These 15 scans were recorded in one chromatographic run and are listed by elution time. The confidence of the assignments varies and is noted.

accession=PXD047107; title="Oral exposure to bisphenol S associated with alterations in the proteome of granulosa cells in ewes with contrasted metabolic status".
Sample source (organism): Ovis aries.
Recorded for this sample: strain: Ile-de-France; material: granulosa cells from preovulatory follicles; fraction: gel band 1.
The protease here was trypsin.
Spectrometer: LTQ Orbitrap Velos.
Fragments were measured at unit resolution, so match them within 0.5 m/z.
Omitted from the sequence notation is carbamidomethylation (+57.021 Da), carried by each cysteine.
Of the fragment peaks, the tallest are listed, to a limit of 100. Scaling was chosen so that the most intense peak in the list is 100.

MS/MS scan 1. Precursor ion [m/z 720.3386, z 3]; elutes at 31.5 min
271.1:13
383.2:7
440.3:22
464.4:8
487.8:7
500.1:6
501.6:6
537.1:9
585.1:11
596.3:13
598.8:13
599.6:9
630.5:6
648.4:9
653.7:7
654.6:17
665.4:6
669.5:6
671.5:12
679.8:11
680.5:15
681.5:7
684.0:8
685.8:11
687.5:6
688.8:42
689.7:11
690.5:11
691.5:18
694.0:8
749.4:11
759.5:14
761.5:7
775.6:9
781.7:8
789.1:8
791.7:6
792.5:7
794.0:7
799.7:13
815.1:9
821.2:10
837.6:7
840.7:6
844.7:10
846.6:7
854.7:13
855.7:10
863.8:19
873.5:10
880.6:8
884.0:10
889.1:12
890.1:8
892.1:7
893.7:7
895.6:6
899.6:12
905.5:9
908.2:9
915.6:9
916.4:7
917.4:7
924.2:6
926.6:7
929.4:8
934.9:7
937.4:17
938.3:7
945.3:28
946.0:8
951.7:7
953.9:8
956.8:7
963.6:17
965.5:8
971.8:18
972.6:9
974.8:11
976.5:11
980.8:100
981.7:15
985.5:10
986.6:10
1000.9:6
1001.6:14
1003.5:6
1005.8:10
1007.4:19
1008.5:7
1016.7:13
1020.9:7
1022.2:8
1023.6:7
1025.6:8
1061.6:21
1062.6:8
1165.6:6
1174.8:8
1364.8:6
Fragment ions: 596.3 y5 | 759.5 y6 +Y | 873.5 y7 +N | 487.8 y8++ +T | 1061.6 y9 +S | 799.7 y14++ | 945.3 y16++ +YQ | 980.8 y17++ +A | 271.1 b3 +AQA | 985.5 b9 | 899.6 b16++ | 1007.4 b18++ +SQ | 863.8 b15++ or y15++ | 1062.6 y9 isotope
Candidate sequences:
* AQAYQTGKDISTNYYASQK plus a sodium ion in place of a proton (+21.982 Da), site not determined - 90%

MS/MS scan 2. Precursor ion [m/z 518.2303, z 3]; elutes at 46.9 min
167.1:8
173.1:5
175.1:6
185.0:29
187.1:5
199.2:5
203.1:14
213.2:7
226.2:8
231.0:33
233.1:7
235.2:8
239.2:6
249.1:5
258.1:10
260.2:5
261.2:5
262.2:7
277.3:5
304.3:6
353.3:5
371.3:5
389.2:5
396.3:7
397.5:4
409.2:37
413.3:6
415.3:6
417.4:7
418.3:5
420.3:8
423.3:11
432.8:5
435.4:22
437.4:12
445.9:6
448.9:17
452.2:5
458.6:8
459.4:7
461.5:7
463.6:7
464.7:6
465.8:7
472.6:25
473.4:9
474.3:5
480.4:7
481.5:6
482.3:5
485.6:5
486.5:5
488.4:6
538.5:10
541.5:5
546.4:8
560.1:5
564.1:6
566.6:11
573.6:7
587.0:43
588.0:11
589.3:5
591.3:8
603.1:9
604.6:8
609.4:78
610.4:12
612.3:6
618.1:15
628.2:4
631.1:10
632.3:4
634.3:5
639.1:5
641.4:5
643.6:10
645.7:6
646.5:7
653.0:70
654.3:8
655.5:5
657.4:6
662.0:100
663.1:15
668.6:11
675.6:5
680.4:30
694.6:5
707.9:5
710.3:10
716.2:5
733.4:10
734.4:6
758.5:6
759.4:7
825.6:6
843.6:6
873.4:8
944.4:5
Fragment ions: -
Candidate sequences: unknown

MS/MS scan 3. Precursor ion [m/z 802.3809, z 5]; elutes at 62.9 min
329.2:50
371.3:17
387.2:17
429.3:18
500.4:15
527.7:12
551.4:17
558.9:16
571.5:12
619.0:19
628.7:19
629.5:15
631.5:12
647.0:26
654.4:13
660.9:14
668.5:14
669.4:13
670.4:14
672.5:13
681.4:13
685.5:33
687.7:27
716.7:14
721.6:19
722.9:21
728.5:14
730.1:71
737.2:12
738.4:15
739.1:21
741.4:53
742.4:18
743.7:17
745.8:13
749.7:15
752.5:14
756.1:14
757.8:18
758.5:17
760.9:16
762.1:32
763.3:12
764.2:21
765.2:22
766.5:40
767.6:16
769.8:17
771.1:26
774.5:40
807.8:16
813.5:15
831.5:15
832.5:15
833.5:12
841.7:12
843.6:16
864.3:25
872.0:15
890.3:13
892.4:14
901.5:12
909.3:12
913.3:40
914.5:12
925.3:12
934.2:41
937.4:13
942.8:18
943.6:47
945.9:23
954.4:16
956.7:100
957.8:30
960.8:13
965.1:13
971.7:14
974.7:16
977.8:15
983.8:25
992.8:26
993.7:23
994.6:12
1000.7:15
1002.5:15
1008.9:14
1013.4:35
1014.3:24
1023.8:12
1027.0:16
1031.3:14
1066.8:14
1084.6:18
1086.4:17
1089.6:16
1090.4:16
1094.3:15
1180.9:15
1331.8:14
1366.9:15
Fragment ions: -
Candidate sequences: unassigned

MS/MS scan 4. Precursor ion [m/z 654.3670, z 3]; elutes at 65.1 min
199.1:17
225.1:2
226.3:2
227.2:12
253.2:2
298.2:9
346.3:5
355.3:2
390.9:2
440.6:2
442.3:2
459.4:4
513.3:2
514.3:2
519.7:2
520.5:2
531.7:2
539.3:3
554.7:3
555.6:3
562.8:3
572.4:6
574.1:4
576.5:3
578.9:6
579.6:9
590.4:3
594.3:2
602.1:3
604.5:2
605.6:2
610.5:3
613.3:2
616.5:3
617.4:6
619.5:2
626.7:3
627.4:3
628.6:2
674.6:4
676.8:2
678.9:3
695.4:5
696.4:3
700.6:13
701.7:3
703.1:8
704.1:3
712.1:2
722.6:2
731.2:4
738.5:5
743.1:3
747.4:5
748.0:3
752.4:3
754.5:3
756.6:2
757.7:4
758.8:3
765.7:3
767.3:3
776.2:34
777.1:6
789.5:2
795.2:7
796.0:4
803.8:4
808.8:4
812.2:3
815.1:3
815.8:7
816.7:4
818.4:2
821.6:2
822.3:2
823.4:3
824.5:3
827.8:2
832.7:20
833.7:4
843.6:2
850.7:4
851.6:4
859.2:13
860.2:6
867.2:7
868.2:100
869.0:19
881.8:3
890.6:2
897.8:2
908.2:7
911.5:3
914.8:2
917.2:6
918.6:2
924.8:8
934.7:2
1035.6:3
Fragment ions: 346.3 y3 +AQK | 459.4 y4 +I | 572.4 y5 +L | 700.6 y6 +K | 776.2 y14++ | 832.7 y15++ +L | 868.2 y16++ +A | 924.8 y17++ +I | 227.2 b2 +II | 298.2 b3 +A | 859.2 y16-H2O++ | 199.1 a2 | 701.7 y6 isotope
Candidate sequences:
* IIALGHSGFEVDKLIAQK with a sodium ion in place of a proton (+21.982 Da); the site is not settled - 90%

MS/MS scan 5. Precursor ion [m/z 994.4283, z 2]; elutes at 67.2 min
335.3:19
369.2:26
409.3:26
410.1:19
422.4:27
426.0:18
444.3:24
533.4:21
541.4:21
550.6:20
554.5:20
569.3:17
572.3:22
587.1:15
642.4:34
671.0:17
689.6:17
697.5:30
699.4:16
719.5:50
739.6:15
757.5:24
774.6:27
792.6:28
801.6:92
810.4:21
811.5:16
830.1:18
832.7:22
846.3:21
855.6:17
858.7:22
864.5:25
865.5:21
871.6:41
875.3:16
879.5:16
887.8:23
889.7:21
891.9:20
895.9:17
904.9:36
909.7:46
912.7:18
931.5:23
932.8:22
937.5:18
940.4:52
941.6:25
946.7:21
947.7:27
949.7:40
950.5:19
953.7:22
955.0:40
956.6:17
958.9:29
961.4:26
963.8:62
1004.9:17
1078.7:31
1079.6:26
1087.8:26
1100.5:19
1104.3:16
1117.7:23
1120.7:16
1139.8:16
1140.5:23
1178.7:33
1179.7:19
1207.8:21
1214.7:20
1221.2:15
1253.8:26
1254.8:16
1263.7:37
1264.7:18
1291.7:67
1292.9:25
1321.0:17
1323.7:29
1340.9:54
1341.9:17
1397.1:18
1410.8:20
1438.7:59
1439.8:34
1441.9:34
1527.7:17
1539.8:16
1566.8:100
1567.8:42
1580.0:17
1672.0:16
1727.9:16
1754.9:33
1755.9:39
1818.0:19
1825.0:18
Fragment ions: 335.3 y3 +TSK | 422.4 y4 +S | 697.5 y6 +FQ | 1117.7 y9 +FCL | 1580.0 y13 | 1818.0 y15 +TD[+21.9819] | 909.7 y15++ | 409.3 b4 | 569.3 b5 +C | 757.5 b7 +TS | 871.6 b8 +N | 1178.7 b10 +FC | 1291.7 b11 +L | 1438.7 b12 +F | 1566.8 b13 +Q | 1754.9 b15 +ST | 533.4 y5-NH3 | 792.6 y7-H2O | 1214.7 y10-NH3 | 541.4 a5 | 550.6 y5 or y9-H2O++ | 1179.7 b10 isotope | 1292.9 b11 isotope | 1439.8 b12 isotope | 1567.8 b13 isotope | 1755.9 b15 isotope
Candidate sequences:
* AVTDCTSNFCLFQSTSK and a sodium ion in place of a proton (+21.982 Da), position not fixed by the fragments - 90%

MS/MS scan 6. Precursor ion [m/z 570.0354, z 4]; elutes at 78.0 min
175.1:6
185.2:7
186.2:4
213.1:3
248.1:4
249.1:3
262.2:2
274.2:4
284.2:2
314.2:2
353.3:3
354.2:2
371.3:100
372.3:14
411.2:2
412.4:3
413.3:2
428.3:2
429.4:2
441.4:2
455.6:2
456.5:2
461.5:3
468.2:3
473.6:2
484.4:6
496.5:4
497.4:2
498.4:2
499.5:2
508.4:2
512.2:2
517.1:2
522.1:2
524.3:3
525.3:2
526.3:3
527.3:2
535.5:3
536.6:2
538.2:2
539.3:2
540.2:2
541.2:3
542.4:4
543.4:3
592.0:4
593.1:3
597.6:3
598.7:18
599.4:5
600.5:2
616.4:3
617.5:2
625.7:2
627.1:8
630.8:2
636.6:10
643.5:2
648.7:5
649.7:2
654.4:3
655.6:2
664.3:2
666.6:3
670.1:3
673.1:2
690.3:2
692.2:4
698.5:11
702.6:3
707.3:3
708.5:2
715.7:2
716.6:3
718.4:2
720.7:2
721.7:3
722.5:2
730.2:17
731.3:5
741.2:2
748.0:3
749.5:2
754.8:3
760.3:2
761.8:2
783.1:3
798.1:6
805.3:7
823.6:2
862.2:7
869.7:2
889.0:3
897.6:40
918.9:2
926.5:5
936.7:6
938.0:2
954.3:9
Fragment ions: 175.1 y1 +R | 274.2 y2 +V | 371.3 y3 +P | 484.4 y4 +I | 599.4 y5 +D | 698.5 y17+++ | 185.2 b2 +AL | 314.2 b3 +E | 897.6 b15++ | 954.3 b16++ +I | 730.2 y18-H2O+++ | 372.3 y3 isotope | 600.5 y5 isotope
Candidate sequences:
* ALELLKEEDLIEEDDIPVR and a calcium ion in place of two protons (+37.947 Da), position not fixed by the fragments - 90%

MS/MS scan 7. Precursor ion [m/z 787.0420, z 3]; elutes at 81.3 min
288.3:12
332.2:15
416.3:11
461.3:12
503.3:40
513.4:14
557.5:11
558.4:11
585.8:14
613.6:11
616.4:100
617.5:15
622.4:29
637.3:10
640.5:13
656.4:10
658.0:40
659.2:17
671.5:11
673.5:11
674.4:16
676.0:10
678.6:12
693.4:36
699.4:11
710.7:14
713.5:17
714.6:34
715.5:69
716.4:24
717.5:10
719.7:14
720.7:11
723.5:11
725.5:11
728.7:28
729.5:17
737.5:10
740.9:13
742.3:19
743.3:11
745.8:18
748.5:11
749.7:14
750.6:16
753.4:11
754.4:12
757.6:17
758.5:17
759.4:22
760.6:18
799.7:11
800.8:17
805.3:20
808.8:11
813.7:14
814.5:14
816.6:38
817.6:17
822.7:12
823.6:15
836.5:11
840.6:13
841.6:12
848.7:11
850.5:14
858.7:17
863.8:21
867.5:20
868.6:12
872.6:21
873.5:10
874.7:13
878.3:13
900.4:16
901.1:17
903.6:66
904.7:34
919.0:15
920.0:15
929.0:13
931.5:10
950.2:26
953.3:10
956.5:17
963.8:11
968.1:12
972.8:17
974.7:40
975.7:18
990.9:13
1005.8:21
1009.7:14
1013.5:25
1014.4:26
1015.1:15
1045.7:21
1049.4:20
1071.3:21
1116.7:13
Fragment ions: 416.3 y4 | 503.3 y5 +S | 616.4 y6 +I | 715.5 y7 +V | 816.6 y8 +T | 903.6 y9 +S | 974.7 y10 +A | 1045.7 y11 +A | 1116.7 y12 +A | 950.2 y19++ | 1071.3 y21++ +LE | 332.2 b3 +AFL | 461.3 b4 +E | 674.4 b6 +VN | 622.4 b11++ | 658.0 b12++ +A | 693.4 b13++ +A | 872.6 b17++ | 929.0 b18++ +I | 656.4 b6-H2O | 617.5 y6 isotope | 716.4 y7 isotope | 817.6 y8 isotope | 904.7 y9 isotope | 975.7 y10 isotope
Candidate sequences:
* AFLEVNEEGSEAAASTVISIAGR with a calcium ion in place of two protons (+37.947 Da) (unlocalised) - 90%

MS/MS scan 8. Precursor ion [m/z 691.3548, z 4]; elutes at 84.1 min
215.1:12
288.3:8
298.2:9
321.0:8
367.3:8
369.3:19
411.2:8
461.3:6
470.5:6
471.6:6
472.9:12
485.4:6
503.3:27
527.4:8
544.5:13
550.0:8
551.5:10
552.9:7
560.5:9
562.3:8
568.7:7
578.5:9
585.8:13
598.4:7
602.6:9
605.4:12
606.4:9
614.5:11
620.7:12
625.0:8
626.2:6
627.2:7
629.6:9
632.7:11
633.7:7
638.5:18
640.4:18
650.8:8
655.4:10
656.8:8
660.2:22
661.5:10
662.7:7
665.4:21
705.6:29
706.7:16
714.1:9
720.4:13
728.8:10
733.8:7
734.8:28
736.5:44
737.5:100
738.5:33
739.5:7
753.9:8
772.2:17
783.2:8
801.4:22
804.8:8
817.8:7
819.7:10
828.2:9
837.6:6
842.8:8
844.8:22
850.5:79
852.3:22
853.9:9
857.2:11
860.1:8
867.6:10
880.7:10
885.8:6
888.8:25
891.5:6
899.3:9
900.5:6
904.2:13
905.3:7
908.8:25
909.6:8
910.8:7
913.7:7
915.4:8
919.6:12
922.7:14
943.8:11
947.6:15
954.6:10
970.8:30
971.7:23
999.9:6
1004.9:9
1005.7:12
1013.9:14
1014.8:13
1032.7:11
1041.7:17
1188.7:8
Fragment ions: 503.3 y4 | 640.4 y5 +H | 321.0 y5++ | 737.5 y6 +P | 850.5 y7 +I | 947.6 y8 +P | 215.1 b2 +VD | 562.3 b5 +FSL | 736.5 b7 +SS | 852.3 b15++ | 908.8 b16++ +L | 485.4 y4-H2O | 1013.9 b18++ or y17++
Candidate sequences:
* VDFSLSSGRDFILLNLPIPHEQAR, carrying a calcium ion in place of two protons (+37.947 Da) at an undetermined site - 90%

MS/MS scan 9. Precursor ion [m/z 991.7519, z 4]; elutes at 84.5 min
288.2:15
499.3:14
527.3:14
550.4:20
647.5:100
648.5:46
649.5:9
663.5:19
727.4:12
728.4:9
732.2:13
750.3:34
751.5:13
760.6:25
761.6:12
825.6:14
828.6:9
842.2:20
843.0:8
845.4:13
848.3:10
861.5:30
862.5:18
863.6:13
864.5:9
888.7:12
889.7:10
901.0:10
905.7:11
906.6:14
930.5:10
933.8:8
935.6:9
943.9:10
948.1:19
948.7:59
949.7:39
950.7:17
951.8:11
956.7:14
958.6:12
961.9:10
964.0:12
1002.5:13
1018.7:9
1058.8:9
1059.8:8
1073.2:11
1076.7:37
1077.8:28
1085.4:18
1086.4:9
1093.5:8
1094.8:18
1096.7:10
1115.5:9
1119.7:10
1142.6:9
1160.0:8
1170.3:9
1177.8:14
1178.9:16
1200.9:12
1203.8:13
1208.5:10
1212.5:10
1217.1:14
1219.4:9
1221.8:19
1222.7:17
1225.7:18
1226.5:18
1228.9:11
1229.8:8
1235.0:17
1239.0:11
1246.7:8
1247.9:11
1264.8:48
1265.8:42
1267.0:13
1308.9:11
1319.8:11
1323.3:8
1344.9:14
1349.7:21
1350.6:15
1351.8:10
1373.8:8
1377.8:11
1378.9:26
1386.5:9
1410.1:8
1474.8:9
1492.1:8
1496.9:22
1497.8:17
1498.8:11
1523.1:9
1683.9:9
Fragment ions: -
Candidate sequences: not identified

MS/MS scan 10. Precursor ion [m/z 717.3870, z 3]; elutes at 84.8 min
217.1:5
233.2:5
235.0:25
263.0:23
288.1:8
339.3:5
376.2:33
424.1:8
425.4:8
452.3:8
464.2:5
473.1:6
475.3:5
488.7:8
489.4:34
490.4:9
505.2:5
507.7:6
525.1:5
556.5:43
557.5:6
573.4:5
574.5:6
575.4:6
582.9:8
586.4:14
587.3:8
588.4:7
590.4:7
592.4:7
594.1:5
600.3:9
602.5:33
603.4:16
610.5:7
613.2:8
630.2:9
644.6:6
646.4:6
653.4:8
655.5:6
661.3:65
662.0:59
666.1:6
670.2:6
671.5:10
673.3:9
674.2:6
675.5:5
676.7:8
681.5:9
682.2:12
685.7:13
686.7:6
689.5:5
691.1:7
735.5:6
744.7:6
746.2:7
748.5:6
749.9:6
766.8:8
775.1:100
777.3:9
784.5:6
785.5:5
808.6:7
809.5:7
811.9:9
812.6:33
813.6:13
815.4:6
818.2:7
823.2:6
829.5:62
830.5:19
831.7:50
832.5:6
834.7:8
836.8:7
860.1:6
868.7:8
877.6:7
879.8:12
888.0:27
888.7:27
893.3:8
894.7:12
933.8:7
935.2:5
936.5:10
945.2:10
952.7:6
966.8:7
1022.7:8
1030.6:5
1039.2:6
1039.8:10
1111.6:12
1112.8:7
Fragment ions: 877.6 y7 | 1111.6 y9 +PH | 556.5 y9++ | 613.2 y10++ +I | 661.3 y11++ +P | 775.1 y13++ +NL | 831.7 y14++ +L | 888.0 y15++ +L | 630.2 y16+++ +I | 263.0 b2 +DF | 376.2 b3 +I | 489.4 b4 +L | 602.5 b5 +L | 829.5 b7 +NL | 1039.8 b9 +PI | 808.6 b14++ | 490.4 b4 isotope | 603.4 b5 isotope | 830.5 b7 isotope | 1112.8 y9 isotope
Candidate sequences:
* DFILLNLPIPHE[+14.0157]QASLCR - 75%
* DFILLNLPIPHEQASLCR[+14.0157] - 10%
The doubt is over which residue is modified.

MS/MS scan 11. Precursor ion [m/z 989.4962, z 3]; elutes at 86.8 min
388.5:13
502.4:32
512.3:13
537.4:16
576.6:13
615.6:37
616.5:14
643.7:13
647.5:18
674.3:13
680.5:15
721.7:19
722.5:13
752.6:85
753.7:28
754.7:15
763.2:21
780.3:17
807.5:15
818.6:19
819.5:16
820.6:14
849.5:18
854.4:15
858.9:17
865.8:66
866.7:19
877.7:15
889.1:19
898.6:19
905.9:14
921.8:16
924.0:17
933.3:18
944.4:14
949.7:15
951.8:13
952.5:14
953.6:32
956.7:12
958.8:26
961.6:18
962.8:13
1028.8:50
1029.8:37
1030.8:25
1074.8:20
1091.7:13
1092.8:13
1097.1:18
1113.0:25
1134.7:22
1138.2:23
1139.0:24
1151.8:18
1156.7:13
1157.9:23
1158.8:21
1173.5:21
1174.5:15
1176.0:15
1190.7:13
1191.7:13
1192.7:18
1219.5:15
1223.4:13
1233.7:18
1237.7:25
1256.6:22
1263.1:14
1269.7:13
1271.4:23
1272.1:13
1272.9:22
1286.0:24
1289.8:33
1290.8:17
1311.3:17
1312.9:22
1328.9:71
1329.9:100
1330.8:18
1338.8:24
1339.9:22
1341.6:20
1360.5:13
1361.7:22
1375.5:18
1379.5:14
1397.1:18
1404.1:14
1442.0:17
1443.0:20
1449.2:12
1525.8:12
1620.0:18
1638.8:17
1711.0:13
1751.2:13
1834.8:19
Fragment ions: 502.4 y4 | 615.6 y5 +L | 752.6 y6 +H | 865.8 y7 +L | 1028.8 y8 +Y | 1157.9 y9 +E | 1328.9 y11 +GN | 1442.0 y12 +L | 721.7 y12++ | 952.5 y15++ +EFW | 1138.2 y19++ | 921.8 y24+++ | 1192.7 b12 | 1525.8 b14 +FW | 1638.8 b15 +L | 905.9 b17++ +GN | 1289.8 b23++ | 1397.1 b25++ +TL | 674.3 b7-H2O | 616.5 y5 isotope | 753.7 y6 isotope | 866.7 y7 isotope | 1029.8 y8 isotope
Candidate sequences:
* GFGSLN[+0.9840]DKGEGEFWLGNEYLHLLTLR - 50%
* GFGSLNDKGEGEFWLGNEYLHLLTLR selected as M+1 - 20%
* GFGSLNDKGEGEFWLGN[+0.9840]EYLHLLTLR - 10%

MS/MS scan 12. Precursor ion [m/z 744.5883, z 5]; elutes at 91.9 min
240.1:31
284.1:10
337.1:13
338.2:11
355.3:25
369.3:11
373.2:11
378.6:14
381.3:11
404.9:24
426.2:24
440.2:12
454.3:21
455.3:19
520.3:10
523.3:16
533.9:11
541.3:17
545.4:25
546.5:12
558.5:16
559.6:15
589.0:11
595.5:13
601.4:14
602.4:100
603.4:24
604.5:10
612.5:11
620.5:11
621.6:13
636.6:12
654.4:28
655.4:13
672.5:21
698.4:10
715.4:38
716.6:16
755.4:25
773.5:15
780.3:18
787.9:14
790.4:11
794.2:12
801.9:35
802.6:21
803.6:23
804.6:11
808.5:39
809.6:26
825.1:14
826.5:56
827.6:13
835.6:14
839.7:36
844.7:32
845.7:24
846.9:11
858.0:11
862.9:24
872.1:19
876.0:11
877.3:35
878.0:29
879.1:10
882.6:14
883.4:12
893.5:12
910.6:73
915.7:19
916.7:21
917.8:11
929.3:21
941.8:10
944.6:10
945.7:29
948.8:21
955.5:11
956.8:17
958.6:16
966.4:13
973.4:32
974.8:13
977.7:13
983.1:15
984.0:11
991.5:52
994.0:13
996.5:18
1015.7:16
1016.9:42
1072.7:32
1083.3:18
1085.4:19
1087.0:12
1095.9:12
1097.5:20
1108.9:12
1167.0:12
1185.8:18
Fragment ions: 545.4 y5 | 602.4 y6 +G | 715.4 y7 +L | 802.6 y8 +S | 916.7 y9 +N | 1015.7 y10 +V | 941.8 y17++ | 1167.0 y21++ | 801.9 y22+++ +A | 839.7 y23+++ +I | 877.3 y24+++ +L | 1016.9 y28+++ | 373.2 b3 +EKD | 773.5 b7 | 844.7 b8 +A | 991.5 b9 +F | 1108.9 b20++ | 240.1 b2-H2O | 454.3 b4-H2O | 541.3 b5-H2O | 654.4 b6-H2O | 755.4 b7-H2O | 826.5 b8-H2O | 1072.7 b10-H2O | 672.5 b6 or y13++ | 910.6 y25+++ or b17-H2O++ | 973.4 b26+++ or b9-H2O | 546.5 y5 isotope | 603.4 y6 isotope | 655.4 b6-H2O isotope | 716.6 y7 isotope | 827.6 b8-H2O isotope | 917.8 y9 isotope
Candidate sequences:
* EKDVSLTAFVLIALHEAKDICEAQVNSLGPSITK, carrying a sodium ion in place of a proton (+21.982 Da) at an undetermined site - 90%

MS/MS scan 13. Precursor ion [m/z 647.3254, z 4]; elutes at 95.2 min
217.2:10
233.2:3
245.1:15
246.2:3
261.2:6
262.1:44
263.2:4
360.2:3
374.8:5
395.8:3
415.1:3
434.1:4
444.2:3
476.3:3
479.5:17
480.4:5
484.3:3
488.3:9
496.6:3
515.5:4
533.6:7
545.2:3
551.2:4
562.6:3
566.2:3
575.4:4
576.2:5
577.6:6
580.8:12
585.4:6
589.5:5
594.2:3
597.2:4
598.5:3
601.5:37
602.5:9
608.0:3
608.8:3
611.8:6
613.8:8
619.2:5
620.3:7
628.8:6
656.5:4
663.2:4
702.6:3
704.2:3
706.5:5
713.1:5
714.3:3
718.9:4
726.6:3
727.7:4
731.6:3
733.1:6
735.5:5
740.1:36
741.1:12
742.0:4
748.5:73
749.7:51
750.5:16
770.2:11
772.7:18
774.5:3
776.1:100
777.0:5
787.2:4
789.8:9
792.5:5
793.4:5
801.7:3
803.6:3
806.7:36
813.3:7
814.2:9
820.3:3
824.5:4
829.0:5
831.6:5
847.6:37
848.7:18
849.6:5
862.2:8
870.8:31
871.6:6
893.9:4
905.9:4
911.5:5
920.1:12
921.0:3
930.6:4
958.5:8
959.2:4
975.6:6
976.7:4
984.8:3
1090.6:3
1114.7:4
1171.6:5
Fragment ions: 748.5 y6 | 620.3 b5 | 806.7 b14++ | 601.5 y5-H2O | 488.3 y4-H2O or y8++ | 920.1 y16++ or b16++ | 602.5 y5-H2O isotope
Candidate sequences:
* LQLHQQGLAPEEDNLNEIFLVK + a calcium ion in place of two protons (+37.947 Da) (site open) - 90%

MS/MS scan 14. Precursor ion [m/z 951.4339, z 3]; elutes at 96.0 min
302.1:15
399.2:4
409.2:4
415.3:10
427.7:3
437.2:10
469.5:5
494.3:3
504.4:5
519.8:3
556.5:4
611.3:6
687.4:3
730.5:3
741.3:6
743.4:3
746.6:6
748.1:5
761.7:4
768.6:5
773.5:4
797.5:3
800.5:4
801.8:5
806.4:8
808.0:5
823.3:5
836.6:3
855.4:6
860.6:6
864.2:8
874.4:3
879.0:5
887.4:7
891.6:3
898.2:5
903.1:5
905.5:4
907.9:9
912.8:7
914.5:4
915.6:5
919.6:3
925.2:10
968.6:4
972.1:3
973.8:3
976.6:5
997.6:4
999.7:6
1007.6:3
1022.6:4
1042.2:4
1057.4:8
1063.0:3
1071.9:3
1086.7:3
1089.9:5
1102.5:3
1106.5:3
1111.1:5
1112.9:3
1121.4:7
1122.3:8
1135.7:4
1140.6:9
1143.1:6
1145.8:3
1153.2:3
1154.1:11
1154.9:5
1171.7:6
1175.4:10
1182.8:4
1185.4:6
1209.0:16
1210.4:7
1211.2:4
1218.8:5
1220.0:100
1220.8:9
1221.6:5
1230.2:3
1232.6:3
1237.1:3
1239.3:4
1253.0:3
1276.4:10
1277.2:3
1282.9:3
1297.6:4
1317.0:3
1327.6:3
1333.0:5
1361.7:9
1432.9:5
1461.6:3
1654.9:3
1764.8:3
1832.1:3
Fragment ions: 504.4 y4 | 746.6 y6 +LE | 976.6 y8 +DD | 1432.9 y12 | 999.7 y17++ | 1057.4 y18++ +D | 1220.0 y21++ +PVE | 1276.4 y22++ +L | 302.1 b3 +DGE | 415.3 b4 +L | 611.3 b6 +PV | 855.4 b8 +ED | 1175.4 b21++ | 1239.3 b22++ +K | 494.3 b5-H2O
Candidate sequences:
* DGELPVEDDIDLSDVELDDLEKDEL with a sodium ion in place of a proton (+21.982 Da); the site is not settled - 90%

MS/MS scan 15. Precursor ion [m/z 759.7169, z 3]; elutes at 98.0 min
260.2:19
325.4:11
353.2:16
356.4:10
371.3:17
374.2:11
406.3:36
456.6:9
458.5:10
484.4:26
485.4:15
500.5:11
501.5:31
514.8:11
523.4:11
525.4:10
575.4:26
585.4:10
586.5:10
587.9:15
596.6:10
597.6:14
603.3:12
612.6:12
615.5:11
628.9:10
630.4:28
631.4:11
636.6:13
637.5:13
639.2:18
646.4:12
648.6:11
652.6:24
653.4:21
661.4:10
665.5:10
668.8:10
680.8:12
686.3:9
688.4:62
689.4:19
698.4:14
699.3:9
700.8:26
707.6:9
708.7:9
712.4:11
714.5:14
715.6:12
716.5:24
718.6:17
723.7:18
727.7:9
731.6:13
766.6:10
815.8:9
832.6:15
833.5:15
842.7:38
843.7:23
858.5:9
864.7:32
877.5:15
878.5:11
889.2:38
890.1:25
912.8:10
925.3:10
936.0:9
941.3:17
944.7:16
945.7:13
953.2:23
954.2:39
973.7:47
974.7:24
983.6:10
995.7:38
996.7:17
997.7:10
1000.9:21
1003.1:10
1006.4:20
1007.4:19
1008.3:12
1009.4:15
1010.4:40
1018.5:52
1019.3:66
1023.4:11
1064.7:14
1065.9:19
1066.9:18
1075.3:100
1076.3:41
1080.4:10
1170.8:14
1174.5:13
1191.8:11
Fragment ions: -
Candidate sequences: no reliable match